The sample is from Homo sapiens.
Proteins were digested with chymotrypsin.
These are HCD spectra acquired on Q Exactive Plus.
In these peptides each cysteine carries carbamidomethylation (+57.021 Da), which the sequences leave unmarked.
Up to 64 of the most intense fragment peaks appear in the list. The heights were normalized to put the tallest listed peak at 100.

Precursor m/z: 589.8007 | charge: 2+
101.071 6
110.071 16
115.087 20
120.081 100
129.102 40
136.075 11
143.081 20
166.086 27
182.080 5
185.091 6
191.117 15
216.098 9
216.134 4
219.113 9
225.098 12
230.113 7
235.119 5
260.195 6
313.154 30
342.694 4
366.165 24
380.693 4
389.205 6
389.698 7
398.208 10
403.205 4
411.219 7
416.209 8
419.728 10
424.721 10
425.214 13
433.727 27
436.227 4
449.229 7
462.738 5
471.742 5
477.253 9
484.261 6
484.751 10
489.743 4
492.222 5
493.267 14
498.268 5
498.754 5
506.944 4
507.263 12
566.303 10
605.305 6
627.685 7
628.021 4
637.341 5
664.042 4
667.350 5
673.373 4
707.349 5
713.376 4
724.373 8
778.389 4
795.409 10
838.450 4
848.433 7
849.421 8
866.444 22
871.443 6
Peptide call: AASKHATQAFF 99%
Modifications: none | Elemental formula: C54H79N15O15 | Calculated mass: 1177.5880 Da | Intensity explained: 60% | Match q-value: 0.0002 | Source protein: Dehydrogenase/reductase SDR family member 7B (DHRS7B, Q6IAN0) | Protein positions: 208-218 | Neutral mass: 1177.587 Da
Fragment matches:
m/z 166.09: y1+
m/z 313.15: y2+
m/z 143.08: b2+
m/z 230.11: b3+
m/z 566.30: b6+
m/z 667.35: b7+
m/z 795.41: b8+
m/z 398.21: b8++
m/z 866.44: b9+
m/z 433.73: b9++
m/z 507.26: b10++
m/z 477.25: b5-H2O+
m/z 778.39: b8-NH3+
m/z 389.21: b8-H2O++
m/z 389.70: b8-NH3++
m/z 848.43: b9-H2O+
m/z 849.42: b9-NH3+
m/z 424.72: b9-H2O++
m/z 425.21: b9-NH3++
m/z 115.09: a2+
m/z 838.45: a9+
m/z 191.12: int(AF-CO)
m/z 216.13: int(SK)
m/z 219.11: int(AF)
m/z 101.07: imm Q
m/z 110.07: imm H
m/z 120.08: imm F